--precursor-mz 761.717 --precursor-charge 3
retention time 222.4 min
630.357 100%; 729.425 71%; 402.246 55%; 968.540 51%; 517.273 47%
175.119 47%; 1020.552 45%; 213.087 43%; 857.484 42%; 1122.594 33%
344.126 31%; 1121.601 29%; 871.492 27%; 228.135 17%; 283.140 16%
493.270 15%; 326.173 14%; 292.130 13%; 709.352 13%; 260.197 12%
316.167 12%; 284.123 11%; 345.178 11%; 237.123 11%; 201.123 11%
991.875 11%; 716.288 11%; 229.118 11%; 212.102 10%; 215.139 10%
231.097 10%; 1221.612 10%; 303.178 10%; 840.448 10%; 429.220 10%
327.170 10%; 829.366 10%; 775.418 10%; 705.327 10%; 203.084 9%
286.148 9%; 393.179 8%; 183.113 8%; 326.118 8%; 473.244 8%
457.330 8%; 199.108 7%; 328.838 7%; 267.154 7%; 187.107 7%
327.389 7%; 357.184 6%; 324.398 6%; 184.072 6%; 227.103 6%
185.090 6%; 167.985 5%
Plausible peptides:
  ETMLSDGLNSLTYQVLDVQR selected as M+1 [highly likely]
Modified residues: none; Formula: C97H160N26O35S; Calculated monoisotopic mass: 2281.1260 Da; Neutral mass: 2282.129 Da (M+1 peak); Stretches of unproven order: E1-T2, M3-L11
Marked peaks:
m/z 175.12: y1
m/z 183.11: internal LS-18
m/z 201.12: internal LS
m/z 213.09: b2-18
m/z 215.14: internal LT
m/z 228.14: internal LN
m/z 229.12: internal LD
m/z 231.10: b2
m/z 286.15: y2-17
m/z 292.13: internal YQ
m/z 303.18: y2
m/z 344.13: b3-18
m/z 393.18: internal TYQ
m/z 402.25: y3
m/z 517.27: y4
m/z 630.36: y5
m/z 716.29: b7-18
m/z 729.43: y6
m/z 857.48: y7
m/z 1020.55: y8
m/z 1121.60: y9

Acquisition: The sample comes from Homo sapiens. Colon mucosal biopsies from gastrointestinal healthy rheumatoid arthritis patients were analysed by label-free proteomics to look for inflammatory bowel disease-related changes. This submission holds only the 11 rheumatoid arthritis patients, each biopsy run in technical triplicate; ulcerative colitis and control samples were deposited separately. Protease for the digest: trypsin. MS2 fragmentation method: HCD.